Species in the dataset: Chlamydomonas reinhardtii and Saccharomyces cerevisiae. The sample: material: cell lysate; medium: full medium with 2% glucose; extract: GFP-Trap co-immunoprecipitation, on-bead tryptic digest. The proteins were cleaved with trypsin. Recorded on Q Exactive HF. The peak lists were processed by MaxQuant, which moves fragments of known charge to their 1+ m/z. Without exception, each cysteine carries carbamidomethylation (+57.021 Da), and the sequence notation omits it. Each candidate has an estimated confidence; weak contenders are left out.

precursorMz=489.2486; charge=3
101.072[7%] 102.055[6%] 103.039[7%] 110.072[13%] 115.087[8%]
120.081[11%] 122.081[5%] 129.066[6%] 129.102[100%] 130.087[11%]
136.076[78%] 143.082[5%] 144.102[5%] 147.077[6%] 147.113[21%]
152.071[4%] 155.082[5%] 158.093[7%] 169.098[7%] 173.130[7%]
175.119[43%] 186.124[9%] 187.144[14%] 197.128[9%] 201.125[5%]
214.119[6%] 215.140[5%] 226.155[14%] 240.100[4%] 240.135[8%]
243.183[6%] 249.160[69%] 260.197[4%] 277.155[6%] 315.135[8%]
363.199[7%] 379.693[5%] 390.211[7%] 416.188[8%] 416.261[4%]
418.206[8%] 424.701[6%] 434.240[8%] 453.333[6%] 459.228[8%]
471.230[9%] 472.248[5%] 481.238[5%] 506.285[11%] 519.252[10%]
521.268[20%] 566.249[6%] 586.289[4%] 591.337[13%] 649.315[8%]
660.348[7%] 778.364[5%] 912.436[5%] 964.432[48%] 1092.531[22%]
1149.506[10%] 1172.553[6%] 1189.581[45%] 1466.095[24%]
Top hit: YIPKGEEQSATSR
Confidence: very high, 99%
Chemical formula: C62H100N18O23
Monoisotopic mass: 1464.7209 Da
Error: +2.1 ppm
Bonds covered: 8 of 12
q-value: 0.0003
Source protein: Conserved oligomeric Golgi complex subunit 4 (COG4, Q06096)
Position in protein: 541-553
Observed mass: 1464.724 Da
Annotated peaks: 136.076 imm Y; 249.160 a2; 964.432 y9; 1189.581 y11; 175.119 y1; 1092.531 y10; 521.268 y5; 226.155 internal-PK; 186.124 internal-KG; 434.240 y4; 101.072 imm Q; 158.093 y1-NH3; 363.199 y3; 102.055 imm E; 1172.553 y11-NH3; 277.155 b2; 778.364 y7; 586.289 y11-H2O(2+)